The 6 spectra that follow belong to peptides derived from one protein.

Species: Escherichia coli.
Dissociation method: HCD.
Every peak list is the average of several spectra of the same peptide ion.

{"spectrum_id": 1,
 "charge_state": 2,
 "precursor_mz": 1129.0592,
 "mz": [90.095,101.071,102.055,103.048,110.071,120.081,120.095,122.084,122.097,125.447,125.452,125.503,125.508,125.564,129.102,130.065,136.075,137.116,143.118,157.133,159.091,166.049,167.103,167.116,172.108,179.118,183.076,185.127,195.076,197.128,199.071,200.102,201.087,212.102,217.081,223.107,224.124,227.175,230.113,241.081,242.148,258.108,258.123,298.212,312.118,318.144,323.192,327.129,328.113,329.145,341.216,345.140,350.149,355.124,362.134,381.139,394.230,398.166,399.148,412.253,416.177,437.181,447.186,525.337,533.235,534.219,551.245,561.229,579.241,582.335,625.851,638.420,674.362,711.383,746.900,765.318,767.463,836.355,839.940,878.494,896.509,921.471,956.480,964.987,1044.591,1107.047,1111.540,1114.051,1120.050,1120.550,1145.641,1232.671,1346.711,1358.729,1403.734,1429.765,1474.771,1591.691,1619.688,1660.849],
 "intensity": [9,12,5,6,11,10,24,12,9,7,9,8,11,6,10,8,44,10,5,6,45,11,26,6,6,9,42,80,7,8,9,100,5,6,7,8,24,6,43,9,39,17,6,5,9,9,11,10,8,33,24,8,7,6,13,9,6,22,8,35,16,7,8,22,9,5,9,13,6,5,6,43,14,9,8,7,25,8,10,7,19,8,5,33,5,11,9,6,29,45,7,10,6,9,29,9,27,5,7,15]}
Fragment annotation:
ion	m/z
y1	185.127
y2	242.148
y3	341.216
y4	412.253
y5	525.337
y6	638.420
y7	767.463
y8	896.509
y10++	582.335
y11++	625.851
y13++	711.383
y14++	746.900
y15++	839.940
y16++	921.471
y17++	964.987
b2	200.102
b3	329.145
b4	416.177
b5	579.241
b6	765.318
b7	836.355
b14	1619.688
y1-H2O	167.116
y8-H2O	878.494
y10-H2O	1145.641
y12-NH3++	674.362
y13-H2O	1403.734
y14-H2O	1474.771
y15-H2O	1660.849
y17-NH3++	956.480
b2-NH3	183.076
b3-NH3	312.118
b4-H2O	398.166
b4-NH3	399.148
b5-H2O	561.229
a2	172.108
a5	551.245
a14	1591.691
p-H2O++	1120.050
p-NH3++	1120.550
int ES-H2O	199.071
int ES	217.081
int LL	227.175
int QE-CO	230.113
int QE	258.108
int WA	258.123
int LLA	298.212
int QES-H2O	327.129
int QES	345.140
int YW	350.149
int SYW	437.181
Imm-Q	101.071
Imm-E	102.055
Imm-Y	136.075
Imm-W	159.091
Best candidate: AQESYWAGNSTR[Label:13C(6)15N(4)]EELLAVGR[Label:13C(6)15N(4)] [very strong, 99%]

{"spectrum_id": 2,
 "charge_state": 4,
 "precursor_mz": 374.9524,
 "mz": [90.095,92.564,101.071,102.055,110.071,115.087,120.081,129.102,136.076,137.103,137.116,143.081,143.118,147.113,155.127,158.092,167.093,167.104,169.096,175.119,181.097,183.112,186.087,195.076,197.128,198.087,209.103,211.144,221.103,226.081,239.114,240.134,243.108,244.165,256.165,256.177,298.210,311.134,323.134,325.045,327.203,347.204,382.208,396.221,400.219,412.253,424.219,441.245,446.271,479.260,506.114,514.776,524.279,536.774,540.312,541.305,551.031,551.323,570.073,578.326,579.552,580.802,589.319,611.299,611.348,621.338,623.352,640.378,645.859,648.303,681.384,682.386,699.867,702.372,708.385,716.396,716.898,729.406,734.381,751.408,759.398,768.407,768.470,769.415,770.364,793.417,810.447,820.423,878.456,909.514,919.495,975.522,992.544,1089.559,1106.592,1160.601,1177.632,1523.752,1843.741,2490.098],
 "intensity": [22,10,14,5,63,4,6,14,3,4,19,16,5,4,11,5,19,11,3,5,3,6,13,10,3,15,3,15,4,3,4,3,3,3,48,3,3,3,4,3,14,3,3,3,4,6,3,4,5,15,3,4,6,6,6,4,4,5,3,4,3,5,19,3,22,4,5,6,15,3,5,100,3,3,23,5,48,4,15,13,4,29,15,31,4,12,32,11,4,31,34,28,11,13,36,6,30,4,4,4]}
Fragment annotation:
ion	m/z
y2	298.210
y3	412.253
y4	540.312
y5	611.348
y6	682.386
y7	810.447
y8	909.514
b2	143.081
b3	256.165
b4	327.203
b5	441.245
y7-NH3	793.417
y9-CH4SO	992.544
y10-CH4SO	1106.592
y11-CH4SO	1177.632
b5-NH3	424.219
b6-CH4SO	524.279
b7-CH4SO	623.352
b8-CH4SO	751.408
a2	115.087
Imm-Q	101.071
y4 M+1	541.305
Best candidate: AALANM[Oxidation]VQAAQNLR[Label:13C(6)15N(4)] [very strong, 99%]

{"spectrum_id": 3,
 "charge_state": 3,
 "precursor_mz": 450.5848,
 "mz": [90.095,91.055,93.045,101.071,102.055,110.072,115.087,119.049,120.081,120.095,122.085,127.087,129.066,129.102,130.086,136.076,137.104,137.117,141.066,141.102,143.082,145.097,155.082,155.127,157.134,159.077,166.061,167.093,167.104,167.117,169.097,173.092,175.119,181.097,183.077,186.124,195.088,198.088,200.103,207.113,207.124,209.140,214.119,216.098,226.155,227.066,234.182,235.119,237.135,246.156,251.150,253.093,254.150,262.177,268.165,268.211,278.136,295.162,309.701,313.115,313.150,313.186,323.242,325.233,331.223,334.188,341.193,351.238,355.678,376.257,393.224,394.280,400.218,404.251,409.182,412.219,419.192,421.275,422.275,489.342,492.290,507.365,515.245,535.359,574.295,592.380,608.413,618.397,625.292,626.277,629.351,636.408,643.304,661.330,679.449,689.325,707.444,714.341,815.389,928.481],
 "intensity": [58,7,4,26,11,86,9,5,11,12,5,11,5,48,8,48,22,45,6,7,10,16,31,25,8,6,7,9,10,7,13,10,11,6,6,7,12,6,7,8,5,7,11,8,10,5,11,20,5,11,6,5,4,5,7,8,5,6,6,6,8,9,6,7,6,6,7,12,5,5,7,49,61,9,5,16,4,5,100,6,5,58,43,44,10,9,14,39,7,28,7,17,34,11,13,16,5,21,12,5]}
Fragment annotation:
ion	m/z
y2	313.186
y3	400.218
y4	515.245
y5	643.304
y6	714.341
y7	815.389
y8	928.481
b3	351.238
b4	422.275
b5	535.359
b6	636.408
b7	707.444
y5-H2O	625.292
y5-NH3	626.277
y5-H2O++	313.150
b3-H2O++	167.117
b6-H2O	618.397
b6-H2O++	309.701
a3	323.242
a4	394.280
a5	507.365
a6	608.413
a7	679.449
Imm-Q	101.071
Best candidate: R[Label:13C(6)15N(4)]LAAITAQDSQR[Label:13C(6)15N(4)] [very strong, 99%]

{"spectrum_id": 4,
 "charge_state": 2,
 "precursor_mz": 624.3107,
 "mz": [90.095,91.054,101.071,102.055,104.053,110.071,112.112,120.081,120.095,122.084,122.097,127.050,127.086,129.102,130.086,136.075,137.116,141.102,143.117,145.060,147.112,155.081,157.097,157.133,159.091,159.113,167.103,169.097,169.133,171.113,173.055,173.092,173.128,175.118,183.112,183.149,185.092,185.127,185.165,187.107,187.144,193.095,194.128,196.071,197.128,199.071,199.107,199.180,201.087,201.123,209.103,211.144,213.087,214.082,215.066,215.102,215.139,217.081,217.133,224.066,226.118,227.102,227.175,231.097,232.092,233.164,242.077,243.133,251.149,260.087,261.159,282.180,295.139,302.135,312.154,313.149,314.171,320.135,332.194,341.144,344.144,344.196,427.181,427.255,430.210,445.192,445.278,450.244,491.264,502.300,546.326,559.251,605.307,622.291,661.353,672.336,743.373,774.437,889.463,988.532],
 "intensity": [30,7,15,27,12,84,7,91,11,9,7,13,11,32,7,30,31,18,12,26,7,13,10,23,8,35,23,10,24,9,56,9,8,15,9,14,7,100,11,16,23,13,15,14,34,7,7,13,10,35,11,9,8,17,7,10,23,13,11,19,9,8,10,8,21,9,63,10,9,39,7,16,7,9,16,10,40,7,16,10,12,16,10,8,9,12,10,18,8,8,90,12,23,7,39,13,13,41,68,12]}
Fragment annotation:
ion	m/z
y1	185.127
y2	332.194
y3	445.278
y4	546.326
y5	661.353
y6	774.437
y7	889.463
y8	988.532
b2	173.055
b3	260.087
b3-H2O	242.077
b4-H2O	341.144
a2	145.060
a3	232.092
int SVD	302.135
int DID	344.144
int DIDT	445.192
Imm-F	120.081
Best candidate: DGSVDIDTLFR[Label:13C(6)15N(4)] [very strong, 99%]

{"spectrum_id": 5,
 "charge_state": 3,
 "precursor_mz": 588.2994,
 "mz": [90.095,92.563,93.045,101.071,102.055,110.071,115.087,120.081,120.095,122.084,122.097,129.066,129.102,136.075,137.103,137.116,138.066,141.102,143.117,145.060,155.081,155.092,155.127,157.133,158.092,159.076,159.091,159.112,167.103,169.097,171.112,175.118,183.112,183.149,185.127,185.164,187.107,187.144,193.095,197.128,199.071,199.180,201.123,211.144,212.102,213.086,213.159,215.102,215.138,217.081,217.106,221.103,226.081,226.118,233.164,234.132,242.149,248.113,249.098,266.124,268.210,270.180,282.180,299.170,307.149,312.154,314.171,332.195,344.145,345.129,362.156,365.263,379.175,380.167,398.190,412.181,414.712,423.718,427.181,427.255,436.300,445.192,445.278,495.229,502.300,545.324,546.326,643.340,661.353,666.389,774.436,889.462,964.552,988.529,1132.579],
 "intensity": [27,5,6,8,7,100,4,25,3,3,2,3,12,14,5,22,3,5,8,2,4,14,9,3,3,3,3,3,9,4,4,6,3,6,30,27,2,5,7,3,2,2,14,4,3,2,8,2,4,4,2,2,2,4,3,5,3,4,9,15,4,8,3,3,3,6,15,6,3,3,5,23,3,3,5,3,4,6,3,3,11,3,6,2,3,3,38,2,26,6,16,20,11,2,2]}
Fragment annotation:
ion	m/z
y1	185.127
y2	332.195
y3	445.278
y4	546.326
y5	661.353
y6	774.436
y7	889.462
y8	988.529
y10	1132.579
b2	266.124
b3	380.167
b9++	495.229
y5-H2O	643.340
b2-H2O	248.113
b2-NH3	249.098
b3-H2O	362.156
b5-H2O++	307.149
b7-H2O++	379.175
int GS	145.060
int SV-CO	159.112
int SV-H2O	169.097
int SV	187.107
int TL-CO	187.144
int TL-H2O	197.128
int DT-H2O	199.071
int VD	215.102
int TL	215.138
int DT	217.081
int DID	344.145
int DIDT	445.192
Imm-Q	101.071
Imm-H	110.071
Imm-F	120.081
Best candidate: HQNK[Label:13C(6)15N(2)]DGSVDIDTLFR[Label:13C(6)15N(4)] [very strong, 99%]

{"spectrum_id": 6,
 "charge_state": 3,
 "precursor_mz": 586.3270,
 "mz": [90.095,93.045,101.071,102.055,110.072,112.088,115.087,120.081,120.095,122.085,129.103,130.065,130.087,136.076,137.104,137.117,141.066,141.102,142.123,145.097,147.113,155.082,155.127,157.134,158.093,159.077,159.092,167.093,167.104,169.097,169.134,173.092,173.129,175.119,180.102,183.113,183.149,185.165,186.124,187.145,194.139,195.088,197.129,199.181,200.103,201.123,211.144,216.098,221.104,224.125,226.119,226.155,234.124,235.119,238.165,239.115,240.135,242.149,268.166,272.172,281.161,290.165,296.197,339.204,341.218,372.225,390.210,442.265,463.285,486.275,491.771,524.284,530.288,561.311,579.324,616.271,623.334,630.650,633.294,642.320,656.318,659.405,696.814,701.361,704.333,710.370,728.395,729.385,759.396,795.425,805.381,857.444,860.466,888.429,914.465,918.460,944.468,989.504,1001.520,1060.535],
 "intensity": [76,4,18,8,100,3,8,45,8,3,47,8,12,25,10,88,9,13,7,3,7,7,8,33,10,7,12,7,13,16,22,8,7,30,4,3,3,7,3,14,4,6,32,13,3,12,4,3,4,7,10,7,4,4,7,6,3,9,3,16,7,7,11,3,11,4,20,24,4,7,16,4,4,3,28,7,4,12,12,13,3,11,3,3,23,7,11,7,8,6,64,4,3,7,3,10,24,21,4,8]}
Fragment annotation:
ion	m/z
y1	175.119
y3	390.210
y5	633.294
y6	704.333
y7	805.381
y8	918.460
y9	989.504
y10	1060.535
y1-NH3	158.093
y5-NH3	616.271
Imm-Q	101.071
Imm-E	102.055
Imm-R-NH3	112.088
Best candidate: AVEKRLAAITAQDSQR [very strong, 99%]

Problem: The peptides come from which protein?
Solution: 5-methyltetrahydropteroyltriglutamate--homocysteine methyltransferase (metE, P25665).

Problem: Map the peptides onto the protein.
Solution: AQESYWAGNSTREELLAVGR (22-41), HQNKDGSVDIDTLFR (84-98), DGSVDIDTLFR (88-98), AVEKRLAAITAQDSQR (391-406), RLAAITAQDSQR (395-406), AALANMVQAAQNLR (738-751).

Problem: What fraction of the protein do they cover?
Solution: 65 of 753 amino acid residues (9%).